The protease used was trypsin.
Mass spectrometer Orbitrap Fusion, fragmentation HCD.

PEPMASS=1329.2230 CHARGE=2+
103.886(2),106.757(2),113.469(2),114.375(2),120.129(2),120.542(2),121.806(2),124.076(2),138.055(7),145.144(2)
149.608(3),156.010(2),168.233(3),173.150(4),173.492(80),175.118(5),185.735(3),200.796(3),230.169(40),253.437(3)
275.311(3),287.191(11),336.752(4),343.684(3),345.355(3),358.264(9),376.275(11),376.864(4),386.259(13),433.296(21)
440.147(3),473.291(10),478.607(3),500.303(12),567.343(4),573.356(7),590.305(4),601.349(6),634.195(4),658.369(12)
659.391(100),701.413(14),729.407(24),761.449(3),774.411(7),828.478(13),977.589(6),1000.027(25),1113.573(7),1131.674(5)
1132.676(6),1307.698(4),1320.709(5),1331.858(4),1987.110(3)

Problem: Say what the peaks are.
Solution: 376.275 y1 +K[+229.1629]; 433.296 y2 +G; 659.391 y4 +PE; 774.411 y5 +D; 1131.674 y6 +K[+229.1629]; 287.191 b1 +[+229.1629]-G; 386.259 b2 +V; 500.303 b3 +N; 601.349 b4 +T; 658.369 b5 +G; 729.407 b6 +A; 828.478 b7 +V; 1000.027 b15^2; 358.264 a2; 573.356 a4; 701.413 a6; 1320.709 precursor-NH3^2; 473.291 int. DK[+229.1629]; 230.169 tag ion; 1132.676 y6 iso1

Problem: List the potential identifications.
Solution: [+229.1629]-GVNTGAVGSYIYDK[+229.1629]DPEGK[+229.1629] (confident, 99%)